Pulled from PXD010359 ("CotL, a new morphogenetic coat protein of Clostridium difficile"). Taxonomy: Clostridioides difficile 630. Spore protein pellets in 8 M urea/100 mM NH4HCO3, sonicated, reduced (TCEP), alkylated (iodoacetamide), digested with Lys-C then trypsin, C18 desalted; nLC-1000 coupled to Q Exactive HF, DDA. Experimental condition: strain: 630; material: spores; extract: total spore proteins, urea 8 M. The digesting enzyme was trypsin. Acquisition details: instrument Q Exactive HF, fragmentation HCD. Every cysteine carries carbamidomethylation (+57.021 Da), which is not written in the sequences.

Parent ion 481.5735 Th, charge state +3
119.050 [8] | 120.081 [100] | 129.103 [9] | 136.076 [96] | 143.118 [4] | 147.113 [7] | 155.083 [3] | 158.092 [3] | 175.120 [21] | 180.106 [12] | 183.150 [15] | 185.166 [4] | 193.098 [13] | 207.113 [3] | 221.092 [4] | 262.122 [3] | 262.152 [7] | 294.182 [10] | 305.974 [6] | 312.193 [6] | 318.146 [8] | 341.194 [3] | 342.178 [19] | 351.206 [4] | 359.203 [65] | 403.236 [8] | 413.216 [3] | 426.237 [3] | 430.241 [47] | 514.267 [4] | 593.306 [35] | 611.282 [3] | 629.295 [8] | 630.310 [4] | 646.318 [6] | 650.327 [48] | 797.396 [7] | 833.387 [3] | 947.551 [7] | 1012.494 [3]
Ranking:
1. YGPLTNFGYAPSR: very high
Elemental formula: C67H95N17O19
Calculated monoisotopic mass: 1441.6990 Da
Mass error: -0.2 ppm
Explained intensity: 87%
Backbone bonds with an ion: 10 of 12
Source protein: Spore coat peptide assembly protein CotJB 2 (cotJB2, Q181Y6)
Residues: 58-70
Order not shown by the fragments: Y1-G2, T5-N6
Explained peaks: 120.081 = F immonium; 136.076 = Y immonium; 359.203 = y3; 650.327 = y6; 430.241 = y4; 593.306 = y5; 175.120 = y1; 342.178 = y3-NH3; 193.098 = a2; 180.106 = y3++; 294.182 = internal PLT-H2O; 629.295 = b6-NH3; 318.146 = b3; 797.396 = y7; 262.152 = y2; 646.318 = b6; 312.193 = internal PLT; 514.267 = b5-H2O; 221.092 = b2; 426.237 = internal PLTN; 158.092 = y1-NH3; 413.216 = b4-H2O; 833.387 = b8-NH3; 1012.494 = y9; 155.083 = internal GP; 207.113 = y4-NH3++; 341.194 = y3-H2O